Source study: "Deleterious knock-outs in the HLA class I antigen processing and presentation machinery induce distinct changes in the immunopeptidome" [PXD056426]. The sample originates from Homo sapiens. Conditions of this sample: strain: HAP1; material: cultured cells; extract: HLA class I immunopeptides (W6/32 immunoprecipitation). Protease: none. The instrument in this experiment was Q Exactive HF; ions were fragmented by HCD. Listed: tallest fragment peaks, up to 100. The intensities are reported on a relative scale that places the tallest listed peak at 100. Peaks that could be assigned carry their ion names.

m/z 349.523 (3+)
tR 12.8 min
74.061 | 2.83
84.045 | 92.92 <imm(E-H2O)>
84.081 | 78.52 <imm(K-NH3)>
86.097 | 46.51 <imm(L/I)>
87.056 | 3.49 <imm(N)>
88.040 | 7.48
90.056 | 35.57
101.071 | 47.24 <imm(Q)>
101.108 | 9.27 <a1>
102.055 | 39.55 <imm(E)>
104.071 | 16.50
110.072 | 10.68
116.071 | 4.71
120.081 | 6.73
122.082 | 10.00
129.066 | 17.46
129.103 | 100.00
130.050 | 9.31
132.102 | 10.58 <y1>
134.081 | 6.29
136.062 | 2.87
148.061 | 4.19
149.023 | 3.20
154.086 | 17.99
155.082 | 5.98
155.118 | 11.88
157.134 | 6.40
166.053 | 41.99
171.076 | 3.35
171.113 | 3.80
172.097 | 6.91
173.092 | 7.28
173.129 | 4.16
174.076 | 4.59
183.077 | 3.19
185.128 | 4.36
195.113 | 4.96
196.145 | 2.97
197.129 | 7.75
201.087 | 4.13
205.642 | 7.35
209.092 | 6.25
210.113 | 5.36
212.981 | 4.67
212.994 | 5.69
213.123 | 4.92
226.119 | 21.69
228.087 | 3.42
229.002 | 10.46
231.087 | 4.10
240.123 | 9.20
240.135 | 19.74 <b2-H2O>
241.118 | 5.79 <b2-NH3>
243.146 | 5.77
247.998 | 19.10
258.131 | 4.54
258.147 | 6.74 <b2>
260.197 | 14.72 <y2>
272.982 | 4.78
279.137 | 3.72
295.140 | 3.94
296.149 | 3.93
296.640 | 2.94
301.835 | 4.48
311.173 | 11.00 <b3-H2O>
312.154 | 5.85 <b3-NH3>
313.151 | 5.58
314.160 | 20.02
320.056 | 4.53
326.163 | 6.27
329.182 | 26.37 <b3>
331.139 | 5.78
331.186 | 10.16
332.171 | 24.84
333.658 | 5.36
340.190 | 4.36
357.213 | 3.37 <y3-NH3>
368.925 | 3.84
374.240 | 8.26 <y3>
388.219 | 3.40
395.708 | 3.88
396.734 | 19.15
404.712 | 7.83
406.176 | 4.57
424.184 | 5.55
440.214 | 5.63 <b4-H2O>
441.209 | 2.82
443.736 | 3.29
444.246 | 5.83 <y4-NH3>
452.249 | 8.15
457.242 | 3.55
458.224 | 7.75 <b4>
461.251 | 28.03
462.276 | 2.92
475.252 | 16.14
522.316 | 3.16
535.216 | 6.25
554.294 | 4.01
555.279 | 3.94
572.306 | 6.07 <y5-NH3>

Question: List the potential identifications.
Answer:
1) KEAEQSNKL 99%